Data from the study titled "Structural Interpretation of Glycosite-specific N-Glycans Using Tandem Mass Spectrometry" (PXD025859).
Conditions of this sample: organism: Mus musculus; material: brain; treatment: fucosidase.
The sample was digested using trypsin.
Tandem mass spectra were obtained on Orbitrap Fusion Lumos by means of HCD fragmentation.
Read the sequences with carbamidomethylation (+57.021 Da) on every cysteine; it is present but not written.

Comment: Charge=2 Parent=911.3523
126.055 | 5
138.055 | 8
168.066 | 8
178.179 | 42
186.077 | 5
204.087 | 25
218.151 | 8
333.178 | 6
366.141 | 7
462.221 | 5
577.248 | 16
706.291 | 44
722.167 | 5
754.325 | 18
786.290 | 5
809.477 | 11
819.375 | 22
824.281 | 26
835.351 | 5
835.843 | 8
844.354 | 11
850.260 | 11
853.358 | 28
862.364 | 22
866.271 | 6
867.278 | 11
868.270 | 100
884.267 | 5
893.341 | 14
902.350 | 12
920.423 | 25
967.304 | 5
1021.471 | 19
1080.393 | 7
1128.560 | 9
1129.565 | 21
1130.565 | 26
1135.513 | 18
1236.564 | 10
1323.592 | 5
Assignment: ESS(ph)DSTNTTIEDEDAK [moderate]; ES(ph)SDSTNTTIEDEDAK [very low]; ESSDS(ph)TNTTIEDEDAK [very low]
Peak annotations (best match):
126.055 | 5 ?
138.055 | 8 ?
168.066 | 8 ?
178.179 | 42 ?
186.077 | 5 ?
204.087 | 25 ?
218.151 | 8 y2
333.178 | 6 y3
366.141 | 7 ?
462.221 | 5 y4
577.248 | 16 y5
706.291 | 44 y6
722.167 | 5 ?
754.325 | 18 y14-H3PO4 2+
786.290 | 5 ?
809.477 | 11 ?
819.375 | 22 y7
824.281 | 26 ?
835.351 | 5 ?
835.843 | 8 ?
844.354 | 11 ?
850.260 | 11 ?
853.358 | 28 ?
862.364 | 22 p-H3PO4 2+
866.271 | 6 ?
867.278 | 11 ?
868.270 | 100 ?
884.267 | 5 b8-H2O
893.341 | 14 ?
902.350 | 12 p-H2O 2+
920.423 | 25 y8
967.304 | 5 ?
1021.471 | 19 y9
1080.393 | 7 ?
1128.560 | 9 ?
1129.565 | 21 ?
1130.565 | 26 ?
1135.513 | 18 y10
1236.564 | 10 y11
1323.592 | 5 y12